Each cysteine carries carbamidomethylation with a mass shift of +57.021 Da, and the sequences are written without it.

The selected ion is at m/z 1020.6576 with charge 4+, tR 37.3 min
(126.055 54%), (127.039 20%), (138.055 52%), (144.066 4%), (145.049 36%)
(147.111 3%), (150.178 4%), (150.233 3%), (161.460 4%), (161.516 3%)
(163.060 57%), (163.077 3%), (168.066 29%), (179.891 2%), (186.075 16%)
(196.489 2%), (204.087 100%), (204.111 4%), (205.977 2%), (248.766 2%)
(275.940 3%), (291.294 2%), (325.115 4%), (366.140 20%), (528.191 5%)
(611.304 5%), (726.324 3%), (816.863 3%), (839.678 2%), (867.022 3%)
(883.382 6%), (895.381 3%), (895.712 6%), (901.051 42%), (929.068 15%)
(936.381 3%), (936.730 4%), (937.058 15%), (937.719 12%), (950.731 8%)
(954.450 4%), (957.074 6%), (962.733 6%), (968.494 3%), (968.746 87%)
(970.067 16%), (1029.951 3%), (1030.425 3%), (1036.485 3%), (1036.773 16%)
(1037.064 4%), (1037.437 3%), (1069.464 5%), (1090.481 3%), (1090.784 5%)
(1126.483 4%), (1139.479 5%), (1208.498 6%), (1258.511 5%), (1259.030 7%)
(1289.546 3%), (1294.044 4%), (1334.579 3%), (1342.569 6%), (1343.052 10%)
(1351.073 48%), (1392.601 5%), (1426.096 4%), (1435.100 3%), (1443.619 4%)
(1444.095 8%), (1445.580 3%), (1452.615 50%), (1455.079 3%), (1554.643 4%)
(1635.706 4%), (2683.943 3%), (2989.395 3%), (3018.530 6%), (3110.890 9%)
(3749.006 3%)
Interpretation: N[Glycan:HexNAc2Hex6]ATYGHYEPGEEFHDVEDAETYK
How sure: 0.90
Chemical formula: C171H247N31O84
Bonds covered: 9 of 22
Stretches of unproven order: T3-Y4, G5-E8, P9-H14, V16-E17, A19-Y22
Annotation:
ion	m/z
HexNAc fragment oxonium	138.06
HexNAc fragment oxonium	144.07
y1	147.11
HexNAc-2H2O oxonium	168.07
HexNAc-H2O oxonium	186.08
HexNAc oxonium	204.09
HexHexNAc oxonium	366.14
Hex2HexNAc oxonium	528.19
y5	611.30
y6	726.32
y15^2	883.38
Y0^3	901.05
b8	936.38
y8	954.45
Y1^3	968.75
y9	1069.46
y19^2	1126.48
y21^2	1258.51
y22^2	1294.04
Y0^2	1351.07
Y1^2	1452.62

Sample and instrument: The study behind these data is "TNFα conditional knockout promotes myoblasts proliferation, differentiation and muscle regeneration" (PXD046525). In terms of species, the sample is from Mus musculus. Sample conditions: material: primary myoblasts; genotype: floxed control (Tnf flox); time: 2 days differentiation; extract: cytoplasmic protein fraction. The protein sample was treated with trypsin for digestion. How were the spectra acquired? On Orbitrap Exploris 480, using HCD.